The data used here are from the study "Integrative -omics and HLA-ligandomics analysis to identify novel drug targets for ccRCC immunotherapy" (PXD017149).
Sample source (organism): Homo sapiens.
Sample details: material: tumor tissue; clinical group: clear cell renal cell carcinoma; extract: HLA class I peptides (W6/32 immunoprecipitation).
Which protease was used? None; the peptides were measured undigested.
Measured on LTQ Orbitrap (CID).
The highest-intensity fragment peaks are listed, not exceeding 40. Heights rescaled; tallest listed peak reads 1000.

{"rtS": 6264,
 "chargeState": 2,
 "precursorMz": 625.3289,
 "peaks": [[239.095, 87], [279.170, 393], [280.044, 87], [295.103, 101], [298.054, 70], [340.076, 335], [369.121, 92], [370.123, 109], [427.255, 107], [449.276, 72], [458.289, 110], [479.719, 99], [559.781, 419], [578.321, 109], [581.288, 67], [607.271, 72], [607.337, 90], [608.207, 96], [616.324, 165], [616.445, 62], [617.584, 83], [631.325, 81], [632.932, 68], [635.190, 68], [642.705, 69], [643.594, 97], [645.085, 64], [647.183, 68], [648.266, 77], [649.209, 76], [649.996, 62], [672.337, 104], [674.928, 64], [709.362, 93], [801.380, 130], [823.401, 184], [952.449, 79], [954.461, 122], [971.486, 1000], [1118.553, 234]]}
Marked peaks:
- y2, 279.170
- b4, 427.255
- y4, 449.276
- y5, 578.321
- prec-18^2, 616.324
- b6, 672.337
- y6, 709.362
- b7, 801.380
- y7, 823.401
- y8, 952.449
- b9-17, 954.461
- b9, 971.486
- b10, 1118.553
Hits:
#1 ALLENMEGLFL, firm, 99%
Elemental formula: C57H92N12O17S
Explained intensity: 50%
Backbone bonds with an ion: 7 of 10
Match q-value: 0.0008
Source protein: Coatomer subunit zeta-1 (COPZ1, P61923)
Location: 113-123
Species: Homo sapiens
Neutral mass: 1248.643 Da
Residues the ladder does not order: A1-L3, G8-L9